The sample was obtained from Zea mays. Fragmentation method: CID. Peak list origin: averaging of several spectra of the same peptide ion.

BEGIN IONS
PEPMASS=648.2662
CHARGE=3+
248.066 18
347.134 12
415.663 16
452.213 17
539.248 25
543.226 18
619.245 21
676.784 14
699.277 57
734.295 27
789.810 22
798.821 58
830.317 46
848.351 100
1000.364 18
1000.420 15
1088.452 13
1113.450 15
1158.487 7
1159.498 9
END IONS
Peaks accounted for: 539.248 y4, 699.277 y5, 830.317 y6, 415.663 y6²⁺, 1000.420 y8, 1158.487 y10, 676.784 y12²⁺, 734.295 y13²⁺, 798.821 y14²⁺, 848.351 y15²⁺, 619.245 y16³⁺, 248.066 b2, 347.134 b3, 1000.364 b10, 1113.450 b11, 789.810 y14-H2O²⁺, 1159.498 y10+i
Best hit: SC[Carbamidomethyl]VEDGHASGIMC[Carbamidomethyl]SYNR - high
Modifications: carbamidomethylation on C2 and carbamidomethylation on C13 | Backbone bonds with an ion: 11 of 16